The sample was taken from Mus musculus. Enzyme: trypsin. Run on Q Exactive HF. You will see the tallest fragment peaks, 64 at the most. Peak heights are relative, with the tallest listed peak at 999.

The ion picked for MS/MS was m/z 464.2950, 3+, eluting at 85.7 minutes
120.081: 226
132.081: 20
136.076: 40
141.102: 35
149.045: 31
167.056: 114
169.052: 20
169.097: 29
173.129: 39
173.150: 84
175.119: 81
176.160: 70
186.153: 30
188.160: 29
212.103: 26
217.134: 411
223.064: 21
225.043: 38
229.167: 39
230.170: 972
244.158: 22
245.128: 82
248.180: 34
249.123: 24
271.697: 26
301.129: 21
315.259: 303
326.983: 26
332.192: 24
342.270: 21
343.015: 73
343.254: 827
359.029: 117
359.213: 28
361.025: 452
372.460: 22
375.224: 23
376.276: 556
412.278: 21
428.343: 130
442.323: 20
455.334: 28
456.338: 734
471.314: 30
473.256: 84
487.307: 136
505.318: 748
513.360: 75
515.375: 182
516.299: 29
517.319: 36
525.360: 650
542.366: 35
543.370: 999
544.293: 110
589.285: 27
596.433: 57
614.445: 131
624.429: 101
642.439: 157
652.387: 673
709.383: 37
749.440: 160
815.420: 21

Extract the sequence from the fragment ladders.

Precursor m/z 464.2950, charge 3+, neutral mass 1389.863 Da.

From the C-terminus, the y series, with water plus one proton (19.018) as its origin:
y1 376.276: +357.258 = K(+229.16)
y2 505.318: +129.042 = E
y3 652.387: +147.069 = F
y4 749.440: +97.053 = P
MH+ exceeds the last y ion by 641.43, corresponding to a stretch that the mass alone does not identify

b ions: N-terminus first, starting mass one proton (1.007):
b1 343.254: +342.247 = L/I with the terminal +229.16
b2 456.338: +113.084 = L/I
b3 543.370: +87.032 = S
b4 642.439: +99.069 = V

The matching peptide is [TMT6plex]-LLSVPFEK[TMT6plex]; 1389.864 Da is its calculated mass. These steps cannot tell L from I.

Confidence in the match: 0.99
Ion assignments: 120.081 (F immonium), 217.134 (int PF-CO), 230.170 (tag ion), 244.158 (y2-H2O++), 245.128 (int PF), 315.259 (a1+), 343.254 (b1+), 375.224 (y4++), 376.276 (y1+), 428.343 (a2+), 456.338 (b2+), 487.307 (y2-H2O+), 505.318 (y2+), 515.375 (a3+), 516.299 (y7-NH3++), 525.360 (b3-H2O+), 543.370 (b3+), 614.445 (a4+), 624.429 (b4-H2O+), 642.439 (b4+), 652.387 (y3+), 749.440 (y4+)